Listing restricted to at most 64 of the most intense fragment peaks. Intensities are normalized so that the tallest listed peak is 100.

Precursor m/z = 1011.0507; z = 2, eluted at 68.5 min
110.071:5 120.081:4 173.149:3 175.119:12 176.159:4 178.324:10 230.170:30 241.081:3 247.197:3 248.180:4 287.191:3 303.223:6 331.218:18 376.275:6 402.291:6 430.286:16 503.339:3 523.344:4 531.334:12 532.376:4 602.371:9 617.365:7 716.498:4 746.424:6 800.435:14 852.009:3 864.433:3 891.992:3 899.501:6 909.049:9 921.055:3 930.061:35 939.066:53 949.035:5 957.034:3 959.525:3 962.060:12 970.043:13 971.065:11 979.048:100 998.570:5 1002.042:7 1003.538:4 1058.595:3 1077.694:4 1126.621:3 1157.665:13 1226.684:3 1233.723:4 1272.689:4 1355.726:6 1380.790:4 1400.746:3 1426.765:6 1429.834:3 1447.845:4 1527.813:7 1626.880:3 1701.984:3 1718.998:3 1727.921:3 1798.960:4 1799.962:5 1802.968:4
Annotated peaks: y1+ +R (175.119) | y2+ +K[TMT6plex] (532.376) | y4+ +AL (716.498) | y5+ +Y[Phospho] (959.525) | y6+ +V (1058.595) | y7+ +V (1157.665) | y8+ +D (1272.689) | b1+ +[TMT6plex]-T (331.218) | b2+ +V (430.286) | b3+ +T (531.334) | b4+ +A (602.371) | b6+ +M[Oxidation]D (864.433) | y9-CH4SO+ (1355.726) | y10-CH4SO+ (1426.765) | y11-CH4SO+ (1527.813) | y12-CH4SO+ (1626.880) | b6-CH4SO+ (800.435) | b7-CH4SO+ (899.501) | b8-CH4SO+ (998.570) | a1+ (303.223) | a2+ (402.291) | a3+ (503.339) | prec-H3PO4++ (962.060) | prec-CH4SO++ (979.048) | prec-H2O++ (1002.042) | tag ion (230.170)
Putative peptide: [TMT6plex]-TVTAM[Oxidation]DVVY[Phospho]ALK[TMT6plex]R
Assignment confidence: 99%
Next best: nothing close
Share of listed intensity explained: 55%
Observed mass: 2020.087 Da
Order taken from the database: A10-L11

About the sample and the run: Biological source: Mus musculus. Enzymatic digestion was performed using trypsin. Mass spectrometer used: Orbitrap Fusion Lumos.